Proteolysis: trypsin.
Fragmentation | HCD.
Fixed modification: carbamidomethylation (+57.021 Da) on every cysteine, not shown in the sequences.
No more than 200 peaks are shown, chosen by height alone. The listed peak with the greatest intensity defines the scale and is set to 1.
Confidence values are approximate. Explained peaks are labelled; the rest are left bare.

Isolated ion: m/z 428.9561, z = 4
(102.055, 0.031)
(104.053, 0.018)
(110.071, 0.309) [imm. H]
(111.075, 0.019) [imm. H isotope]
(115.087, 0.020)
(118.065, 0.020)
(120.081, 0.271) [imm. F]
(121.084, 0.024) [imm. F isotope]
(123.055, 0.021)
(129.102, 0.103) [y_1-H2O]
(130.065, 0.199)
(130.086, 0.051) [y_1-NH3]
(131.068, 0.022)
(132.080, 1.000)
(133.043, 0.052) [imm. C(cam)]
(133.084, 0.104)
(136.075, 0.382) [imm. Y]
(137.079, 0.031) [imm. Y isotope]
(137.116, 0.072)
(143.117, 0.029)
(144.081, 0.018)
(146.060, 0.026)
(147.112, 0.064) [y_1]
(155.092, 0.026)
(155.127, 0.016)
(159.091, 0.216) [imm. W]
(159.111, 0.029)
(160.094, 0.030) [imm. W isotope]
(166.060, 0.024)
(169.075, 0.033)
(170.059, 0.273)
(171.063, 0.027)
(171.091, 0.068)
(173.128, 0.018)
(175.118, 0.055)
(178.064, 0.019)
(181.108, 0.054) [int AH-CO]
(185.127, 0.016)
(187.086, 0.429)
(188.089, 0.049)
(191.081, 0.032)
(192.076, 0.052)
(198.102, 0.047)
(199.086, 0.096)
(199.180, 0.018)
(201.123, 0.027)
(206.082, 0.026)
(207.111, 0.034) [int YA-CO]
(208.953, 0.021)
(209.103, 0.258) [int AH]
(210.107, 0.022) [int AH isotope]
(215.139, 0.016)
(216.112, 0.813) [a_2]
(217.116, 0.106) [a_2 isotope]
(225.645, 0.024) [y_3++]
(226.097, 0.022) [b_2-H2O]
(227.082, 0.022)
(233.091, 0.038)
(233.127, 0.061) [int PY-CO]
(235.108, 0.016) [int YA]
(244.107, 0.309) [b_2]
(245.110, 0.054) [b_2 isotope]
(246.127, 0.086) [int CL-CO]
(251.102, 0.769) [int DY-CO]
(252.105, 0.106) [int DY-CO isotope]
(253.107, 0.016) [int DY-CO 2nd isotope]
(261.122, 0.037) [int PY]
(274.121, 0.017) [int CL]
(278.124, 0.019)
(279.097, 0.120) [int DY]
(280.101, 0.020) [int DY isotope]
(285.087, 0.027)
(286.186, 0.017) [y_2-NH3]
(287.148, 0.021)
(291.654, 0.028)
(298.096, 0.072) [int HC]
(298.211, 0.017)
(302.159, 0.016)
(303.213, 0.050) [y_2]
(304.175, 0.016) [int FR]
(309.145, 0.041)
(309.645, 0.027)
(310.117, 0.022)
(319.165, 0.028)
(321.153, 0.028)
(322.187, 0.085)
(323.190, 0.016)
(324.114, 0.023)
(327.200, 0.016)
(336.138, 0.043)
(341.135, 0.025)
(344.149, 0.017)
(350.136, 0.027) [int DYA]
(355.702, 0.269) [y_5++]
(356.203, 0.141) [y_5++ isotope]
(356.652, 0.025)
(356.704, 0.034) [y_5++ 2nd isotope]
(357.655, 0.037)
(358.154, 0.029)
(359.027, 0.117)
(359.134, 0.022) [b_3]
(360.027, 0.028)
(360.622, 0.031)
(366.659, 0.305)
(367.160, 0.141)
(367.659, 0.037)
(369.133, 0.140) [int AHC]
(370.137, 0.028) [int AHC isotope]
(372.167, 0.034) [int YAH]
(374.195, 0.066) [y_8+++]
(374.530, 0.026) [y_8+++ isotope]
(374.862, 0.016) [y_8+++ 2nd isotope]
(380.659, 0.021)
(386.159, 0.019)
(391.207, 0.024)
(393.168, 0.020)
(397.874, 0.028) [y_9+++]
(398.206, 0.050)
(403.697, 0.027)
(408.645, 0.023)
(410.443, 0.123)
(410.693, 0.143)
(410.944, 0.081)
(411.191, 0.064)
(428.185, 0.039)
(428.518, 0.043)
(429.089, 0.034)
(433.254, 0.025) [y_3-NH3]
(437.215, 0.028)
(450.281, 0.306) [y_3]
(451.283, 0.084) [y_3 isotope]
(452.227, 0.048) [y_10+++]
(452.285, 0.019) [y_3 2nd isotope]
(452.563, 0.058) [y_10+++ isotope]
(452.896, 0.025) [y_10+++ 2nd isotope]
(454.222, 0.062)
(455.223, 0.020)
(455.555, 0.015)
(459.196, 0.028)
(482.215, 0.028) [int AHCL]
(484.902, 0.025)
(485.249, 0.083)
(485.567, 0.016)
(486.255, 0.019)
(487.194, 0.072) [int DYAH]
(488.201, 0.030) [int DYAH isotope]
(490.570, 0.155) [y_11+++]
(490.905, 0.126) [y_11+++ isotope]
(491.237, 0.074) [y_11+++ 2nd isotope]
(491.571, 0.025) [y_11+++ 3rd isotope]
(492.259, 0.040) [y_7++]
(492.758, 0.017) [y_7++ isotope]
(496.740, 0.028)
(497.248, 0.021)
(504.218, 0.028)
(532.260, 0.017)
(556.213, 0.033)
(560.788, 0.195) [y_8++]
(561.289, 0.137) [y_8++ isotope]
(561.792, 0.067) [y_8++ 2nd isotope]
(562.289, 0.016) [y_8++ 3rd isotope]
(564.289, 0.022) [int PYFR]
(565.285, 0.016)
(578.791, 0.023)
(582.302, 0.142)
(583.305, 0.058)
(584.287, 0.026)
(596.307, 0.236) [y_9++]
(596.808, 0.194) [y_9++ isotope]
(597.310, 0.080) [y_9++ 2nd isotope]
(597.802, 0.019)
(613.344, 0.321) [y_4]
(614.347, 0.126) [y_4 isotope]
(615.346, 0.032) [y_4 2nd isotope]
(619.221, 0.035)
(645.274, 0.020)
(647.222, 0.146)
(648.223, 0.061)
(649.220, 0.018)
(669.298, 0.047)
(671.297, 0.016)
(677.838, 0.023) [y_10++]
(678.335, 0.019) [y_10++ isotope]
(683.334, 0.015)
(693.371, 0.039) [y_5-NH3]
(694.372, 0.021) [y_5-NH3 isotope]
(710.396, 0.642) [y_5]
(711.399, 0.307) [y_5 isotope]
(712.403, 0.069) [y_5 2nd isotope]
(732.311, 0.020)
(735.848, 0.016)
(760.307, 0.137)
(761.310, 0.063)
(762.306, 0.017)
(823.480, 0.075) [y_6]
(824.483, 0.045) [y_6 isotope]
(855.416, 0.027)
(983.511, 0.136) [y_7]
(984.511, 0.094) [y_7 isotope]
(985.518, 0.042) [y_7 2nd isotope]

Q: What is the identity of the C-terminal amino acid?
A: Lysine, i.e. K.

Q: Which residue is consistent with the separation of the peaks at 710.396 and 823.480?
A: Subtraction gives 113.084, which matches the residue mass of leucine or isoleucine (L/I) (113.084).

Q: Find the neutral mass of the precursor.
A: That works out to 1711.795 Da: (m/z − 1.00728) × 4.

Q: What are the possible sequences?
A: GWDYAHCLPYFRK - confident, 99%